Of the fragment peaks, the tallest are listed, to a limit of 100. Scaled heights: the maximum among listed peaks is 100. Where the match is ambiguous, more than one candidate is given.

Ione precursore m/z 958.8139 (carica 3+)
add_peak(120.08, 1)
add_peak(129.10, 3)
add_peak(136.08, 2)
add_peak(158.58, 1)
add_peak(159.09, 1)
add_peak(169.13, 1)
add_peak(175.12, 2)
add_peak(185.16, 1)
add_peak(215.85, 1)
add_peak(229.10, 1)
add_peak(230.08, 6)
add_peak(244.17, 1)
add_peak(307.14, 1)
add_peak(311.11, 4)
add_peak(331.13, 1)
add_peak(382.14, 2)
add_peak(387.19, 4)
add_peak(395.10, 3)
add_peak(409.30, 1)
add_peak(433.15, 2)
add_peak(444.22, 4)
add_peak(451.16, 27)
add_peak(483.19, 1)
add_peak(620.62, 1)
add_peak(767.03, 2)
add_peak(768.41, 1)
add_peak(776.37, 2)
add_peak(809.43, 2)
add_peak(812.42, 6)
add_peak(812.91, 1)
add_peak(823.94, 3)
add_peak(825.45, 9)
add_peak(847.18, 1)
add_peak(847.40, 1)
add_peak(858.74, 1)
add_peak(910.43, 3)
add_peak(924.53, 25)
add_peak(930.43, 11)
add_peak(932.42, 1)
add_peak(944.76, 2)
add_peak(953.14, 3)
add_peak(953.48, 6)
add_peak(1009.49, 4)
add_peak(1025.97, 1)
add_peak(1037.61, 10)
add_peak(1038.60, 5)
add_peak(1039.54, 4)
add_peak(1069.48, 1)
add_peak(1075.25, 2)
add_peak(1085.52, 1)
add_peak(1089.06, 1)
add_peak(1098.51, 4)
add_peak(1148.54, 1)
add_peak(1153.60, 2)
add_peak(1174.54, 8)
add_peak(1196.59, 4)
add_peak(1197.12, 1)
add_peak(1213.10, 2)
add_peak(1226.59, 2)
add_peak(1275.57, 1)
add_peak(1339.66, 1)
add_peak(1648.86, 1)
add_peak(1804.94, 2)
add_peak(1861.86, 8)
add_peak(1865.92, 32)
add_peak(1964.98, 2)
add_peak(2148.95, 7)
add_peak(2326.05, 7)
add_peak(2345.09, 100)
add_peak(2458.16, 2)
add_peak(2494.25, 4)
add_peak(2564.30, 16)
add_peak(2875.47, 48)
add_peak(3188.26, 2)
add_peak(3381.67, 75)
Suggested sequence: YM(ox)ATSQVLVPSKDVLQGTEEYLVC(cam)K
Confidence: 90%
Other candidates: none
Modified residues: oxidation on M2 and carbamidomethylation on C24
Error: +0.3 ppm
Share of listed intensity explained: 18%
Bond coverage: 11 of 24
Precursor neutral mass: 2873.420 Da
Order not shown by the fragments: Y1-M2, S5-Q6, P10-V14, G17-V23, C24-K25
Explained peaks: y16 at 1865.92, y23 at 2564.30, prec-NH3(3+)+i at 953.48, b9 at 1009.49, y9 at 1098.51, y18(2+) at 1039.54, b2 at 311.11, b8 at 910.43, prec-NH3(3+) at 953.14, y1-H2O at 129.10, y10 at 1226.59, imm Y at 136.08, y17 at 1964.98, b3 at 382.14, b15 at 1648.86, y19(2+) at 1089.06, y2 at 307.14, b4 at 483.19, y11 at 1339.66

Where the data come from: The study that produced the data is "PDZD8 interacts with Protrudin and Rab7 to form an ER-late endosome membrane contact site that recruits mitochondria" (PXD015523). The sample was obtained from Homo sapiens. Experimental condition: strain: HCT116; material: cells; treatment: DSP crosslinking; extract: immunoprecipitation, on-bead tryptic digest. For digestion, trypsin was used. Data acquired on Q Exactive Plus. Charge deconvolution was applied to those fragments whose charge was readable.